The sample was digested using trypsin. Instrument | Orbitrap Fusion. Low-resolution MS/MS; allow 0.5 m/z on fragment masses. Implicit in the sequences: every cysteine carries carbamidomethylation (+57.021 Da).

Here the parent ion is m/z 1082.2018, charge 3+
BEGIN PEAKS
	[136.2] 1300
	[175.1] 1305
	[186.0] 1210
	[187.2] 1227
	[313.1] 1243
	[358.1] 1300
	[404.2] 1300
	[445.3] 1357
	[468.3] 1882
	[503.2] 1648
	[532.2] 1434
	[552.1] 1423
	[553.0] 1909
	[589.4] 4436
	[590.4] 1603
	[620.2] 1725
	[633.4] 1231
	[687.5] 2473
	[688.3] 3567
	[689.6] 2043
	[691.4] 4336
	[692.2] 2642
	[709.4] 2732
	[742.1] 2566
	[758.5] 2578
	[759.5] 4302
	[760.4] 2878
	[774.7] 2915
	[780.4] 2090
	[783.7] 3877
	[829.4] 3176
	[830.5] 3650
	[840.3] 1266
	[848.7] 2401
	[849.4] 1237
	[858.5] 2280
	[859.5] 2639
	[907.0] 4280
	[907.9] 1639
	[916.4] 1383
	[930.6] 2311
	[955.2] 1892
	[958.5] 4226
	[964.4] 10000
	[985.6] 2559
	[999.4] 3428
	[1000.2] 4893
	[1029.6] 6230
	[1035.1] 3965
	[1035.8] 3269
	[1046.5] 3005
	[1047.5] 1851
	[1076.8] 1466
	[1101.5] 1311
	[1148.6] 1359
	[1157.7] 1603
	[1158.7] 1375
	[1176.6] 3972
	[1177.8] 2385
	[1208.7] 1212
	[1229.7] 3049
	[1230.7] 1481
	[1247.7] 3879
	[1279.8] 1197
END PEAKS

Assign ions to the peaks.
175.1 y1 +R, 404.2 y3 +QT, 503.2 y4 +V, 687.5 y6 +AL, 758.5 y7 +A, 829.4 y8 +A, 958.5 y9 +E, 1029.6 y10 +A, 1176.6 y11 +F, 1247.7 y12 +A, 709.4 b5, 1046.5 b8 +VTH, 742.1 b12²⁺, 849.4 b14²⁺ +TL, 964.4 b16²⁺ +DD, 999.4 b17²⁺ +A, 1035.1 b18²⁺ +A, 1208.7 b21²⁺ +FAE, 1279.8 b23²⁺ +AA, 1229.7 y12-H2O, 955.2 b16-H2O²⁺, 780.4 a6, 691.4 b11²⁺ or b5-H2O, 136.2 imm. Y, 1047.5 b8 13C, 1177.8 y11 13C

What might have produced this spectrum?
LREYFVTHGYDTTLDDAAFAEAAALVQTR [0.99]